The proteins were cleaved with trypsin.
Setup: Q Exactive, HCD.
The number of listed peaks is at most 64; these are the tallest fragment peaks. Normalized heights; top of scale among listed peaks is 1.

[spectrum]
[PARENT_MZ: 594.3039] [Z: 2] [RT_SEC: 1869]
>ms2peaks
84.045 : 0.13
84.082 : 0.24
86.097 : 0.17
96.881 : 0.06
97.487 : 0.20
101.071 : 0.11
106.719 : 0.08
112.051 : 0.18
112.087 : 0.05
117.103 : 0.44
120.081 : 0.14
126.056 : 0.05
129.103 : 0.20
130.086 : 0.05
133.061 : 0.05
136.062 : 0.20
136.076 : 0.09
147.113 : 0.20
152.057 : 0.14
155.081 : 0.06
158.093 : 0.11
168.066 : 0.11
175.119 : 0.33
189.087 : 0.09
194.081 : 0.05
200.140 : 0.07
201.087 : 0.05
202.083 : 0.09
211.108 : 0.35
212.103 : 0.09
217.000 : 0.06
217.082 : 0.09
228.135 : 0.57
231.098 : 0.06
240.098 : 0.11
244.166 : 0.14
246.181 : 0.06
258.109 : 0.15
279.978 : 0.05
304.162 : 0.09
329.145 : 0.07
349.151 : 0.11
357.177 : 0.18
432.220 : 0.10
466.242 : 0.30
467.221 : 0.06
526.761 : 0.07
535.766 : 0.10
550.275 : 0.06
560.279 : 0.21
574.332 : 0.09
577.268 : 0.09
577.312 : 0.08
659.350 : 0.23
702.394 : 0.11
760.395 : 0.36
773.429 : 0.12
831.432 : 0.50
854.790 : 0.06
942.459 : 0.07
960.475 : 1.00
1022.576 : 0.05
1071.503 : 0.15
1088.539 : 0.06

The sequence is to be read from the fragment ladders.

The 2+ precursor at m/z 594.3039 corresponds to a neutral mass of 1186.593 Da.

Here is the y series, read from the C-terminus and starting from water plus a proton (19.018):
y1 175.119: +156.101 = R
y2 304.162: +129.043 = E
y3 432.220: +128.058 = Q
y4 560.279: +128.059 = Q
y5 659.350: +99.071 = V
y6 760.395: +101.045 = T
y7 831.432: +71.037 = A
y8 960.475: +129.043 = E
y9 1088.539: +128.064 = Q
Step from the last y ion to MH+: 99.06 = V

b series | from N-terminus | start H+ (1.007):
b2 228.135: +227.128 = a mass that would fit A + R, or L/I + N, or Q + V
b3 357.177: +129.042 = E

VQEATVQQER, calculated mass 1186.594 Da, is the peptide that was matched.

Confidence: almost certain
Marked peaks: 960.475: y8+, 228.135: b2+, 831.432: y7+, 760.395: y6+, 211.108: b2-NH3+, 175.119: y1+, 659.350: y5+, 560.279: y4+, 357.177: b3+, 258.109: int(QE), 1071.503: y9-NH3+, 84.045: Imm-E-H2O, 158.093: y1-NH3+, 240.098: int(QE-H2O), 101.071: Imm-Q, 535.766: y9-H2O++, 432.220: y3+, 304.162: y2+, 942.459: y8-H2O+, 329.145: int(QEA), 200.140: a2+, 1088.539: y9+, 112.087: Imm-R-NH3, 201.087: int(EA)